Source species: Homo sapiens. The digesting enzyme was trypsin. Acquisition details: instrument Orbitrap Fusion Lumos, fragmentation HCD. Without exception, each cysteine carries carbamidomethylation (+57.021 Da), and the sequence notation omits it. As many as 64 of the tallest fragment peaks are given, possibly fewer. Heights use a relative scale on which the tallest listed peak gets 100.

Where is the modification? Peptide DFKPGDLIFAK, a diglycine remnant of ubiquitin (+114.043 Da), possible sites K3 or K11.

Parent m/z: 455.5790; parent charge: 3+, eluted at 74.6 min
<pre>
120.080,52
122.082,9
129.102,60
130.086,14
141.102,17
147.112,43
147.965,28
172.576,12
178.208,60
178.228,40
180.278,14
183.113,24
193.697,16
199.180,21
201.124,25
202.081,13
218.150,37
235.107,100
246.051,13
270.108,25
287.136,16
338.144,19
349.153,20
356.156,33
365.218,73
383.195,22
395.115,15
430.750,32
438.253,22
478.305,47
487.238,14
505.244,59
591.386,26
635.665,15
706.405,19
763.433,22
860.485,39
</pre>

The modification is assigned to K3: DFK(gg)PGDLIFAK. When tested against y3 at 365.218, y4 at 478.305 and b3 at 505.244, the placement at K3 holds and the placement at K11 does not.

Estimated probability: 99%
Fragment annotation:
120.080,immonium F
129.102,y1-H2O
130.086,y1-NH3
147.112,y1
183.113,y3^2
201.124,y2-NH3
218.150,y2
235.107,a2
270.108,PGD internal
365.218,y3
383.195,PGDL internal
430.750,y8^2
478.305,y4
487.238,b3-H2O
505.244,b3
591.386,y5
706.405,y6
763.433,y7
860.485,y8